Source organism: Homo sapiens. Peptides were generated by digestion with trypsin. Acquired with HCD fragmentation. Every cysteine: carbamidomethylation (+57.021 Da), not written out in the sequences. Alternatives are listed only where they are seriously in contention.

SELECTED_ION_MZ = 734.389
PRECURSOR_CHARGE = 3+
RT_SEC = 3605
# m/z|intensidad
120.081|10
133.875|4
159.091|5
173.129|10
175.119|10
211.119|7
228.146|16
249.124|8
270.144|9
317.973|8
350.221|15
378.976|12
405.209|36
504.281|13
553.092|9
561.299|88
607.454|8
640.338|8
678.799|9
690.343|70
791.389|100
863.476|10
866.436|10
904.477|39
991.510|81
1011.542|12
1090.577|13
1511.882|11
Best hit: ARPPQIAEFTVSITEGVTER - near certain
Mods: none; Formula: C96H157N27O32; Calculated mass: 2200.1488 Da; Matched intensity: 80%; Backbone bonds with an ion: 11 of 19; Protein: Neuronal vesicle trafficking-associated protein 1 (NSG1, P42857)
Assigned peaks:
120.081	F immonium
175.119	y1
211.119	b2-NH3
228.146	b2
249.124	internal FT
405.209	y3
504.281	y4
561.299	y5
690.343	y6
791.389	y7
863.476	b8
904.477	y8
991.510	y9
1090.577	y10